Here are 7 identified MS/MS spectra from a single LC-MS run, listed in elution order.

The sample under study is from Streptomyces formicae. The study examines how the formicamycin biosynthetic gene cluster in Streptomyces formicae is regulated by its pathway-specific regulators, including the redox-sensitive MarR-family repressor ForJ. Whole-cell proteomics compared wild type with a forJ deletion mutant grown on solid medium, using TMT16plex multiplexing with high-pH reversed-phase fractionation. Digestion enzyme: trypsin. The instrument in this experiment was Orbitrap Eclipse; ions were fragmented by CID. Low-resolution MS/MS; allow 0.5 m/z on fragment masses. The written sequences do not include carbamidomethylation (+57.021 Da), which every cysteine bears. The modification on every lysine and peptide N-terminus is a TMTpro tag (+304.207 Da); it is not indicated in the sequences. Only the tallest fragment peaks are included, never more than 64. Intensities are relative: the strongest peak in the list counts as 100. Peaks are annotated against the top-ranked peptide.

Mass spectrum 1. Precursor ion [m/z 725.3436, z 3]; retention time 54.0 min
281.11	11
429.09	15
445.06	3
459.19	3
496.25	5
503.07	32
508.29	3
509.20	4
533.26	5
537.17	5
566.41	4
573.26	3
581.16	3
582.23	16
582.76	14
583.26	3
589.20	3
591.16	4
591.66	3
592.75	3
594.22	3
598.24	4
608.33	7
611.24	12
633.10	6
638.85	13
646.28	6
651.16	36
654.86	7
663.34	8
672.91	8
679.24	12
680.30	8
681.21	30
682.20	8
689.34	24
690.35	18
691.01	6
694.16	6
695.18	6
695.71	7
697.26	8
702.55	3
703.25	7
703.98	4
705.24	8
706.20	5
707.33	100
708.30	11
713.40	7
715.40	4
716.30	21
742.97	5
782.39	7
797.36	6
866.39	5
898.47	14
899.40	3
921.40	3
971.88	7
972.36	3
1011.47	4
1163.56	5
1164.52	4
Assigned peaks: 496.25 -> y4, 611.24 -> y5 +D, 797.36 -> y7 +DA, 898.47 -> y8 +T, 1011.47 -> y9 +I, 533.26 -> b2 +VE, 1163.56 -> b8, 582.23 -> b8(2+), 638.85 -> b9(2+) +I, 689.34 -> b10(2+) +T, 782.39 -> b12(2+) +DA, 921.40 -> b14(2+) +DY, 899.40 -> y8 13C, 1164.52 -> b8 13C
Plausible peptides:
1. VENDGSQEITDADYTGR 0.90
Protein: Phosphate ABC transporter, periplasmic phosphate-binding protein PstS (KY5_4269c, A0A291QCR3)
Species: Streptomyces formicae
Precursor neutral mass: 2173.009 Da
Residues the ladder does not order: V1-E2, N3-E8, D11-A12, T15-R17

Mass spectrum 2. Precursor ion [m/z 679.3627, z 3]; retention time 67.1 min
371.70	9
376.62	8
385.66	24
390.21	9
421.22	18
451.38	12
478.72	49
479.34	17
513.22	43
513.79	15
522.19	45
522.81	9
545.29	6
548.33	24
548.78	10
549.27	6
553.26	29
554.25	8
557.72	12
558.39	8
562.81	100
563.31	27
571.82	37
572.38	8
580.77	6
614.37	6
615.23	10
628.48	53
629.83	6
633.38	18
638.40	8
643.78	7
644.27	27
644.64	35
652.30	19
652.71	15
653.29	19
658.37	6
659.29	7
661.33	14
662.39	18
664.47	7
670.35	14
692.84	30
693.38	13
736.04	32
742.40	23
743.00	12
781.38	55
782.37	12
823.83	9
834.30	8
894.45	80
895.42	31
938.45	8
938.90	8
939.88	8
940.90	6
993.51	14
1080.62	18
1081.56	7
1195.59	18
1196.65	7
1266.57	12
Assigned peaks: 390.21 -> y4, 553.26 -> y5 +Y, 652.30 -> y6 +V, 781.38 -> y7 +E, 894.45 -> y8 +I, 993.51 -> y9 +V, 1080.62 -> y10 +S, 1195.59 -> y11 +D, 1266.57 -> y12 +A, 633.38 -> b4, 385.66 -> b5(2+) +H, 421.22 -> b6(2+) +A, 478.72 -> b7(2+) +D, 522.19 -> b8(2+) +S, 571.82 -> b9(2+) +V, 628.48 -> b10(2+) +I, 692.84 -> b11(2+) +E, 823.83 -> b13(2+) +VY, 938.45 -> b7-H2O, 513.22 -> b8-H2O(2+), 562.81 -> b9-H2O(2+), 742.40 -> b12(2+) or a5, 554.25 -> y5 13C, 782.37 -> y7 13C, 895.42 -> y8 13C, 1081.56 -> y10 13C, 1196.65 -> y11 13C
Plausible peptides:
1. GIGTHADSVIEVYTGGR 0.99
Protein: Maltodextrin glucosidase (KY5_1495c, A0A291Q4T6)
Species: Streptomyces formicae
Precursor neutral mass: 2035.066 Da
Residues the ladder does not order: G1-T4, T14-R17

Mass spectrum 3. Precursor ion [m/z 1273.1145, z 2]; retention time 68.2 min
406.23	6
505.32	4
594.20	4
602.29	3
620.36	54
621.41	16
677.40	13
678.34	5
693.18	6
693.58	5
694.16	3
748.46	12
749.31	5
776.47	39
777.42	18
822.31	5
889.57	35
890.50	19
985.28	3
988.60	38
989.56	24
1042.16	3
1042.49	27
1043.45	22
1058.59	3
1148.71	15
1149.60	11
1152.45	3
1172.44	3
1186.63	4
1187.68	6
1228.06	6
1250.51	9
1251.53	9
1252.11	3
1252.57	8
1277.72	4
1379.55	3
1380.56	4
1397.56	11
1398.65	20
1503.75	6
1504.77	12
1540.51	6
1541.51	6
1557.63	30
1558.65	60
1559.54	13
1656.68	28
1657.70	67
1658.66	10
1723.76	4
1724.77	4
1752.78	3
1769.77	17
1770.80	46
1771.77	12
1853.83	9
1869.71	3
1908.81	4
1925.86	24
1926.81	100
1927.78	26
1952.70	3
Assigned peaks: 594.20 -> y5, 822.31 -> y7 +EV, 1042.49 -> y9 +GY, 1397.56 -> y12 +EPE, 1557.63 -> y13 +C, 1656.68 -> y14 +V, 1769.77 -> y15 +I, 1925.86 -> y17 +GV, 406.23 -> b1 +T, 505.32 -> b2 +V, 620.36 -> b3 +D, 677.40 -> b4 +G, 776.47 -> b5 +V, 889.57 -> b6 +I, 988.60 -> b7 +V, 1148.71 -> b8 +C, 1277.72 -> b9 +E, 1503.75 -> b11 +PE, 1723.76 -> b13 +GY, 1250.51 -> y11-H2O, 1251.53 -> y11-NH3, 1379.55 -> y12-H2O, 1380.56 -> y12-NH3, 1540.51 -> y13-NH3, 1752.78 -> y15-NH3, 1908.81 -> y17-NH3, 602.29 -> b3-H2O, 748.46 -> a5, 621.41 -> b3 13C, 678.34 -> b4 13C, 777.42 -> b5 13C, 890.50 -> b6 13C, 989.56 -> b7 13C, 1043.45 -> y9 13C, 1149.60 -> b8 13C, 1541.51 -> y13-NH3 13C, 1724.77 -> b13 13C
Plausible peptides:
1. TVDGVIVCEPEGYEVCTSAR 0.99
Protein: Probable succinyl-diaminopimelate desuccinylase (KY5_0940c, A0A291Q371)
Species: Streptomyces formicae
Precursor neutral mass: 2544.214 Da
Residues the ladder does not order: P10-E11, G12-Y13, E14-V15, C16-R20

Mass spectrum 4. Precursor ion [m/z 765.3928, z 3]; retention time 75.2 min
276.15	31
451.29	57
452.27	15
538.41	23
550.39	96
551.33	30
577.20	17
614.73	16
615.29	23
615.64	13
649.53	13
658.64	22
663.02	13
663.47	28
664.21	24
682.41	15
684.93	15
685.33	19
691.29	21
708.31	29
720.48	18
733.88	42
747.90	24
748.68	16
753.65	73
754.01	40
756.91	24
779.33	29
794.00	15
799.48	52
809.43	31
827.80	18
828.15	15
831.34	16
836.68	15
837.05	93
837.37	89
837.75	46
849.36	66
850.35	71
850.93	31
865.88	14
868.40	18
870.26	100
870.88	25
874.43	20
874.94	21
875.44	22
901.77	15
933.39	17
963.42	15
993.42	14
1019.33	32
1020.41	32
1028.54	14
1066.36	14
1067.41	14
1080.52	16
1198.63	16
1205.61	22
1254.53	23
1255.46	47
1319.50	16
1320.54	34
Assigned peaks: 577.20 -> y5, 779.33 -> y7 +TT, 1066.36 -> y10 +SAE, 753.65 -> y14(2+), 691.29 -> b4, 615.29 -> b9(2+), 658.64 -> b10(2+) +S, 809.43 -> b13(2+) +AET, 649.53 -> b10-H2O(2+), 684.93 -> b11-H2O(2+)
Plausible peptides:
1. GLSEPVLDISAETTTDGER 0.90
Protein: Glucose/Sorbosone dehydrogenase domain-containing protein (KY5_7990c, A0A291QN65)
Species: Streptomyces formicae
Precursor neutral mass: 2293.157 Da
Residues the ladder does not order: G1-E4, V6-I9, A11-E12, T15-R19

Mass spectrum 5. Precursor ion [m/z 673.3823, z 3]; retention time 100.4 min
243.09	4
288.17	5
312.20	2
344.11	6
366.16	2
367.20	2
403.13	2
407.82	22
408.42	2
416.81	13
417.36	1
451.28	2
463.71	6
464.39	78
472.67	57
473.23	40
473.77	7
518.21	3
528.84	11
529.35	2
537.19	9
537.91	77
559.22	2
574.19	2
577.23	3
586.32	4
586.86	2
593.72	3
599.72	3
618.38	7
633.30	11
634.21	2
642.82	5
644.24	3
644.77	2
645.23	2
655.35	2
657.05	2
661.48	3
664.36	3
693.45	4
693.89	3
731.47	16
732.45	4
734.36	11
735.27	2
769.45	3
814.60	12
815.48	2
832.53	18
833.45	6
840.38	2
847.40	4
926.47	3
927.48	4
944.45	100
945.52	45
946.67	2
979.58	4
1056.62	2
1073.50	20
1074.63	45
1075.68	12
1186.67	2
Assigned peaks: 288.17 -> y2 +LR, 518.21 -> y4 +DD, 633.30 -> y5 +D, 734.36 -> y6 +T, 847.40 -> y7 +L, 944.45 -> y8 +P, 472.67 -> y8(2+), 1073.50 -> y9 +E, 537.19 -> y9(2+), 593.72 -> y10(2+) +L, 644.24 -> y11(2+) +T, 618.38 -> b3 +SLL, 731.47 -> b4 +L, 832.53 -> b5 +T, 416.81 -> b5(2+), 1074.63 -> b7 +LE, 537.91 -> b7(2+), 586.32 -> b8(2+) +P, 642.82 -> b9(2+) +L, 693.45 -> b10(2+) +T, 926.47 -> y8-H2O, 463.71 -> y8-H2O(2+), 1056.62 -> b7-H2O, 528.84 -> b7-H2O(2+) or y9-NH3(2+), 634.21 -> y5 13C, 732.45 -> b4 13C, 735.27 -> y6 13C, 833.45 -> b5 13C, 1075.68 -> b7 13C
Plausible peptides:
1. SLLLTLEPLTDDDLR 0.99
Protein: Replication-associated recombination protein A (KY5_1289c, A0A291Q480)
Species: Streptomyces formicae
Precursor neutral mass: 2017.125 Da
Residues the ladder does not order: S1-L3, L14-R15

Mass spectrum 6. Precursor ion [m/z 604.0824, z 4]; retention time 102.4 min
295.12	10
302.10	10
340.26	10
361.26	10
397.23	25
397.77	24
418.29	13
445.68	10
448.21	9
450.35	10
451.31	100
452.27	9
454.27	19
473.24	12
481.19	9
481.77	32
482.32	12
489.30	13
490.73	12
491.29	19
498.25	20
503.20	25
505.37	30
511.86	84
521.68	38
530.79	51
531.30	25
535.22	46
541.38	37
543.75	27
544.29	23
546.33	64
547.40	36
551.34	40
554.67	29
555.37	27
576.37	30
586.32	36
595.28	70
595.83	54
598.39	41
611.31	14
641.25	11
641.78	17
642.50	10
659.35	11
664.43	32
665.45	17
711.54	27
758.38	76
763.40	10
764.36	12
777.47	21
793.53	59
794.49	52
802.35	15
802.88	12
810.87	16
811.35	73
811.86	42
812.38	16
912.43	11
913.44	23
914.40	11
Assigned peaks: 489.30 -> y4, 546.33 -> y5 +G, 659.35 -> y6 +L, 490.73 -> y9(2+) +GYT, 811.35 -> y15(2+), 551.34 -> b2 +FV, 664.43 -> b3 +I, 793.53 -> b4 +E, 641.25 -> y12(2+) or y6-H2O, 665.45 -> b3 13C
Plausible peptides:
1. FVIEPLEPGFGYTLGNSLR 0.99
Protein: DNA-directed RNA polymerase subunit alpha (rpoA, A0A291QDG2)
Species: Streptomyces formicae
Precursor neutral mass: 2412.300 Da
Residues the ladder does not order: F1-V2, P5-F10, G11-T13, N16-R19

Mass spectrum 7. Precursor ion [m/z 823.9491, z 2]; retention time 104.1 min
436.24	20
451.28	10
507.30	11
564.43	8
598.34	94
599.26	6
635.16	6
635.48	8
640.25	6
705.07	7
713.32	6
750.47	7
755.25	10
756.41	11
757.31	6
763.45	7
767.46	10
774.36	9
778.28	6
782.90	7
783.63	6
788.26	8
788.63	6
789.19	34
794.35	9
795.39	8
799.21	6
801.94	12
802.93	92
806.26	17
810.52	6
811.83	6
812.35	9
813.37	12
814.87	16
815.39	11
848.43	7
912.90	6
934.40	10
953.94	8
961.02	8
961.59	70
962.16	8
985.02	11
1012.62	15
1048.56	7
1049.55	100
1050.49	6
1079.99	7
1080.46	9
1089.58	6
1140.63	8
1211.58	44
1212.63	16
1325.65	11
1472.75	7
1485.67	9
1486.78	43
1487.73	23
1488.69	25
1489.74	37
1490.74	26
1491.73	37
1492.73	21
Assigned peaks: 598.34 -> y4, 713.32 -> y5 +D, 812.35 -> y6 +V, 1012.62 -> y8 +SI, 1140.63 -> y9 +Q, 1211.58 -> y10 +A, 436.24 -> b1 +M, 507.30 -> b2 +A, 635.48 -> b3 +Q, 934.40 -> b6 +SIV, 1049.55 -> b7 +D, 1212.63 -> b8 +Y, 1325.65 -> b9 +I, 1472.75 -> b10 +F, 794.35 -> y6-H2O, 814.87 -> p-H2O(2+), 599.26 -> y4 13C, 1050.49 -> b7 13C
Plausible peptides:
1. MAQSIVDYIFR 0.99
Precursor neutral mass: 1645.884 Da
Residues the ladder does not order: S4-I5